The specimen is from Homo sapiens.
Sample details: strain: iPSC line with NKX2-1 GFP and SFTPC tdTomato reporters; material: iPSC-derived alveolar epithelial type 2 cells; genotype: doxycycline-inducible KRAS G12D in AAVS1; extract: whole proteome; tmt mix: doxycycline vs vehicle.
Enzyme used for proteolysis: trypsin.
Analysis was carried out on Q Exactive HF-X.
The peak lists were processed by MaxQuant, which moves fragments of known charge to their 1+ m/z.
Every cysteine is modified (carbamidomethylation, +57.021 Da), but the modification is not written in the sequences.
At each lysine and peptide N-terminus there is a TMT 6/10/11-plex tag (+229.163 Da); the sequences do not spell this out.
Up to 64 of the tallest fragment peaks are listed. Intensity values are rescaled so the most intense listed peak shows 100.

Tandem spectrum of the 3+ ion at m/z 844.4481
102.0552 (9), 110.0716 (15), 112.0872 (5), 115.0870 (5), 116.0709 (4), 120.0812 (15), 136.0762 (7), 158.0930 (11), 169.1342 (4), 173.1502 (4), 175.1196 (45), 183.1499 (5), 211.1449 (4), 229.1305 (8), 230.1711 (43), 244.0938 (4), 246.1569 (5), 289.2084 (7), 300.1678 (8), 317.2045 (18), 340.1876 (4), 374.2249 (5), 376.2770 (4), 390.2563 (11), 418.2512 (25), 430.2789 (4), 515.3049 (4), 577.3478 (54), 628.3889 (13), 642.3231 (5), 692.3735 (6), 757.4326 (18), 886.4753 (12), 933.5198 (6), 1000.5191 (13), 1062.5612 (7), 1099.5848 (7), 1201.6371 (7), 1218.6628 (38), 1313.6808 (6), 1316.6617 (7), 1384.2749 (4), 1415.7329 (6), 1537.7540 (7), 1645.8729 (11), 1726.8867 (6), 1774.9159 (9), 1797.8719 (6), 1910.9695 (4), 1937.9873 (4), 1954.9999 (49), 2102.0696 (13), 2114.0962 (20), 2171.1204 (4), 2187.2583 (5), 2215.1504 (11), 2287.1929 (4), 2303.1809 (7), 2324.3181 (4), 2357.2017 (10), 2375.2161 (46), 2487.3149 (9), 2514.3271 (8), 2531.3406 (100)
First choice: STPLEENVVDREQIDFLAAR (99%)
Modifications: only the fixed ones
Theoretical neutral mass: 2530.3230 Da
Precursor mass error: -0.2 ppm
Explained intensity: 79%
Bond coverage: 18 of 19
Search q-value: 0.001
Measured neutral mass: 2530.322 Da
Residues whose order the peaks leave open: V9-D10
Labelled peaks: precursor 2531.3406, y5 577.3478, b15 1954.9999, y1 175.1196, whole tag 230.1711, y10 1218.6628, b2 418.2512, y18 2114.0962, b5 757.4326, b1 317.2045, immonium F 120.0812, b16 2102.0696, b7 1000.5191, b4 628.3889, b6 886.4753, y14 1645.8729, b17 2215.1504, y1-NH3 158.0930, a2 390.2563, immonium E 102.0552, y15 1774.9159, y3-NH3 300.1678, y2-NH3 229.1305, y10-NH3 1201.6371, y9 1062.5612, b8 1099.5848, a1 289.2084, y11-NH3 1316.6617, y6 692.3735, b13 1726.8867, y8 933.5198, y12-NH3 1415.7329, b10 1313.6808, immonium R-NH3 112.0872, int PL-CO 183.1499, y2 246.1569, int PLE 340.1876, y4 430.2789, b3 515.3049, int PL 211.1449, b15-NH3 1937.9873, int EN 244.0938